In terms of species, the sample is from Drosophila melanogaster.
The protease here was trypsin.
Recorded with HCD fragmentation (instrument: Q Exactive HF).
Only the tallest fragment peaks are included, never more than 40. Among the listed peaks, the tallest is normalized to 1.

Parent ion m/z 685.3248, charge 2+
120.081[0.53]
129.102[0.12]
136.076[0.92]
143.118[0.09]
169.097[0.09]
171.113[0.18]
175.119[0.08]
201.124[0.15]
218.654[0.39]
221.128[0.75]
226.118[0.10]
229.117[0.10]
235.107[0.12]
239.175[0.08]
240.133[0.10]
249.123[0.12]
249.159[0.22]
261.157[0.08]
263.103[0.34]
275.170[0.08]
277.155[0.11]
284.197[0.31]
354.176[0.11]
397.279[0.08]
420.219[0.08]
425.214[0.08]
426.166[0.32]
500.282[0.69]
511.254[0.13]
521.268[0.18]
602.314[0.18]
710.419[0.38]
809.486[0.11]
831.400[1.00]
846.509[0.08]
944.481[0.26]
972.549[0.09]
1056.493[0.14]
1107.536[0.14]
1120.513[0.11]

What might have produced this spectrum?
FDYIFYTGSTR (almost certain, 99%)

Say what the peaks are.
831.400 y7
136.076 immonium Y
120.081 immonium F
263.103 b2
426.166 b3
944.481 y8
249.159 internal YI-CO
521.268 y5
1107.536 y9
235.107 a2
277.155 internal YI
420.219 y4
175.119 y1
Probable second peptide in the scan: AVIIYVPIPQQK (2+), giving b2 171.113, y2 275.170, b3 284.197, b4 397.279, y4 500.282, y6 710.419, y7 809.486, y8 972.549